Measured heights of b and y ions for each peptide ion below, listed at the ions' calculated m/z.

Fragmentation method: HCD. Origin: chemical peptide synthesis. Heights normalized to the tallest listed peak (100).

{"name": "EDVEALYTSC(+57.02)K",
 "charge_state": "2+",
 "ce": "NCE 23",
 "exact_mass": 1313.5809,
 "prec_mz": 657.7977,
 "mass": [147.113, 245.077, 307.143, 344.145, 394.175, 473.188, 486.229, 495.223, 535.763, 544.225, 657.309, 658.286, 771.371, 820.372, 842.408, 921.420, 971.450, 1070.519, 1185.546],
 "relInt": [3, 26, 5, 15, 16, 9, 2, 36, 8, 13, 17, 100, 51, 3, 57, 2, 45, 15, 2],
 "ann": ["y1+", "b2+", "y2+", "b3+", "y3+", "b4+", "y8++", "y4+", "y9++", "b5+", "b6+", "y5+", "y6+", "b7+", "y7+", "b8+", "y8+", "y9+", "y10+"]}

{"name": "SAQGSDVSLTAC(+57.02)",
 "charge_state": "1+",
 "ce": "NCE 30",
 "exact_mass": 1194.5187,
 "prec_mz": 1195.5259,
 "mass": [179.048, 250.086, 287.135, 351.133, 546.215, 645.284, 732.316, 845.400],
 "relInt": [50, 55, 48, 41, 100, 70, 32, 44],
 "ann": ["y1+", "y2+", "b3+", "y3+", "b6+", "b7+", "b8+", "b9+"]}

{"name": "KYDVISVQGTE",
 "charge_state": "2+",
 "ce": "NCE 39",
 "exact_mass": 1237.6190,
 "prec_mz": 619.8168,
 "mass": [148.060, 249.108, 292.166, 306.130, 310.176, 353.692, 407.193, 434.188, 506.261, 619.345, 706.377, 805.445, 933.504],
 "relInt": [100, 38, 8, 6, 2, 2, 22, 8, 21, 13, 13, 7, 2],
 "ann": ["y1+", "y2+", "b2+", "y3+", "b5++", "b6++", "b3+", "y4+", "b4+", "b5+", "b6+", "b7+", "b8+"]}

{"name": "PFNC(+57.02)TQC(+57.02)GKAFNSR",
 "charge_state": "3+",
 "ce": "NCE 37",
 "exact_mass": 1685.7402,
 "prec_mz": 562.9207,
 "mass": [175.119, 245.128, 262.151, 359.171, 376.194, 390.212, 470.227, 523.262, 534.256, 584.780, 594.299, 620.250, 656.284, 664.795, 713.306, 721.817, 722.394, 748.308, 779.416, 795.351, 939.447, 1067.505, 1168.553, 1328.583],
 "relInt": [24, 28, 12, 18, 27, 3, 12, 48, 6, 15, 100, 3, 8, 22, 10, 20, 8, 2, 57, 19, 63, 31, 26, 8],
 "ann": ["y1+", "b2+", "y2+", "b3+", "y3+", "y7++", "y8++", "y4+", "y9++", "y10++", "y5+", "b5+", "b11++", "y11++", "b12++", "y12++", "y6+", "b6+", "y7+", "y13++", "y8+", "y9+", "y10+", "y11+"]}

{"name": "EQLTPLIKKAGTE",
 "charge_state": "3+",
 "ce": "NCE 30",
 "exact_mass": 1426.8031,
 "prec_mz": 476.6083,
 "mass": [148.060, 258.108, 373.724, 430.266, 478.792, 505.262, 529.316, 585.858, 633.357, 640.882, 746.441, 859.525, 956.578],
 "relInt": [6, 3, 2, 5, 100, 5, 38, 14, 10, 1, 8, 2, 5],
 "ann": ["y1+", "b2+", "y7++", "y8++", "y9++", "y5+", "y10++", "y11++", "y6+", "b12++", "y7+", "y8+", "y9+"]}

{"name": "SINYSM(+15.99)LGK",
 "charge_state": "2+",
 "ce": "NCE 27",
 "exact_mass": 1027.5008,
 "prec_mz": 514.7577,
 "mass": [147.113, 201.123, 204.134, 315.166, 317.218, 357.678, 414.700, 464.254, 471.242, 478.230, 551.286, 714.349, 828.392],
 "relInt": [1, 40, 5, 12, 4, 1, 7, 3, 3, 2, 23, 22, 100],
 "ann": ["y1+", "b2+", "y2+", "b3+", "y3+", "y6++", "y7++", "y4+", "y8++", "b4+", "y5+", "y6+", "y7+"]}

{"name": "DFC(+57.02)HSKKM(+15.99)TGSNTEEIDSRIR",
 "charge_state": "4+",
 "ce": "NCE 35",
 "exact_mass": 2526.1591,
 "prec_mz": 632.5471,
 "mass": [175.119, 263.103, 266.172, 288.203, 323.685, 380.227, 423.133, 444.749, 452.211, 509.270, 525.728, 531.336, 559.794, 560.192, 584.956, 616.815, 627.655, 646.363, 647.224, 656.665, 660.331, 688.842, 702.352, 705.300, 739.366, 755.695, 759.447, 775.319, 812.883, 876.931, 903.414],
 "relInt": [32, 8, 100, 4, 2, 14, 6, 10, 4, 6, 2, 13, 11, 4, 5, 32, 8, 3, 4, 11, 15, 40, 11, 2, 32, 6, 2, 3, 7, 3, 3],
 "ann": ["y1+", "b2+", "y4++", "y2+", "y5++", "y6++", "b3+", "y7++", "b7++", "y8++", "b8++", "y4+", "y9++", "b4+", "y15+++", "y10++", "y16+++", "y5+", "b5+", "y17+++", "y11++", "y12++", "y18+++", "b12++", "y13++", "y19+++", "y6+", "b6+", "y14++", "y15++", "b7+"]}

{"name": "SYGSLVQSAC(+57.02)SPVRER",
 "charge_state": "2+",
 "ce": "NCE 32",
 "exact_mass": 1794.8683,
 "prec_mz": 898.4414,
 "mass": [175.119, 251.103, 304.162, 308.124, 395.156, 460.263, 487.745, 508.240, 531.261, 595.291, 607.309, 644.825, 656.384, 701.367, 735.367, 743.416, 744.883, 773.394, 822.399, 854.925, 903.447, 974.484, 1061.516, 1189.574, 1288.643, 1492.721, 1621.764],
 "relInt": [100, 24, 17, 28, 32, 8, 6, 26, 15, 16, 15, 23, 14, 18, 8, 12, 9, 30, 6, 11, 14, 11, 22, 23, 5, 6, 26],
 "ann": ["y1+", "b2+", "y2+", "b3+", "b4+", "y3+", "y8++", "b5+", "y9++", "y10++", "b6+", "y11++", "y5+", "y12++", "b7+", "y6+", "y13++", "y14++", "b8+", "y15++", "y7+", "y8+", "y9+", "y10+", "y11+", "b14+", "b15+"]}

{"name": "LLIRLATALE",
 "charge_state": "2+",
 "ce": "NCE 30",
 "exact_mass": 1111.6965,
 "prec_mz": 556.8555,
 "mass": [148.060, 227.175, 261.145, 332.182, 391.268, 426.787, 433.229, 496.361, 609.445, 680.482, 773.452, 781.529, 852.567, 886.536, 965.651, 999.620],
 "relInt": [50, 8, 34, 2, 5, 6, 2, 4, 2, 13, 4, 16, 100, 14, 41, 2],
 "ann": ["y1+", "b2+", "y2+", "y3+", "b7++", "b8++", "y4+", "b4+", "b5+", "b6+", "y7+", "b7+", "b8+", "y8+", "b9+", "y9+"]}

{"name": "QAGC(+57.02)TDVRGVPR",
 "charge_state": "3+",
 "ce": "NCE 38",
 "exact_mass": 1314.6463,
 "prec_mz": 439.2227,
 "mass": [175.119, 257.124, 272.172, 292.685, 342.219, 399.733, 428.262, 450.257, 530.272, 558.783, 594.301],
 "relInt": [12, 2, 9, 2, 100, 5, 17, 13, 6, 28, 6],
 "ann": ["y1+", "b3+", "y2+", "y5++", "y6++", "y7++", "y4+", "y8++", "y9++", "y10++", "y11++"]}

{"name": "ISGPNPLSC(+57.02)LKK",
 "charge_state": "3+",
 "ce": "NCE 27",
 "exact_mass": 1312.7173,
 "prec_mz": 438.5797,
 "mass": [147.113, 201.123, 275.208, 318.181, 388.292, 423.249, 469.241, 480.271, 528.797, 548.323, 557.308, 566.293, 600.824, 635.354, 748.439, 845.491, 926.440, 959.534],
 "relInt": [7, 12, 5, 2, 2, 13, 16, 4, 35, 7, 48, 7, 100, 33, 6, 55, 1, 8],
 "ann": ["y1+", "b2+", "y2+", "y5++", "y3+", "y7++", "b5+", "y8++", "y9++", "y4+", "y10++", "b6+", "y11++", "y5+", "y6+", "y7+", "b9+", "y8+"]}

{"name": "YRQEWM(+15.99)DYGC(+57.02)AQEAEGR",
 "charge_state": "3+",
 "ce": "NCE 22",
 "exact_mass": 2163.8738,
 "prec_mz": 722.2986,
 "mass": [175.119, 232.140, 320.172, 345.164, 361.183, 380.683, 382.180, 432.220, 448.230, 455.697, 460.698, 489.209, 513.211, 561.263, 570.741, 577.273, 594.743, 623.253, 628.254, 689.321, 701.772, 703.269, 738.787, 760.358, 763.352, 794.811, 802.816, 859.333, 867.338, 902.856, 910.388, 920.389, 923.362, 967.378, 977.411, 1025.415, 1140.474, 1188.478, 1245.499, 1255.501, 1405.530, 1476.567],
 "relInt": [4, 41, 9, 17, 29, 14, 4, 62, 5, 24, 32, 24, 47, 84, 26, 21, 54, 37, 8, 96, 16, 49, 33, 93, 29, 13, 29, 4, 26, 11, 18, 36, 3, 12, 100, 36, 11, 22, 20, 14, 8, 8],
 "ann": ["y1+", "y2+", "b2+", "y6++", "y3+", "y7++", "b5++", "y4+", "b3+", "b6++", "y8++", "y9++", "b7++", "y5+", "y10++", "b4+", "b8++", "b9++", "y11++", "y6+", "y12++", "b10++", "b11++", "y7+", "b5+", "y13++", "b12++", "y14++", "b13++", "b14++", "b6+", "y8+", "y15++", "b15++", "y9+", "b7+", "y10+", "b8+", "b9+", "y11+", "b10+", "b11+"]}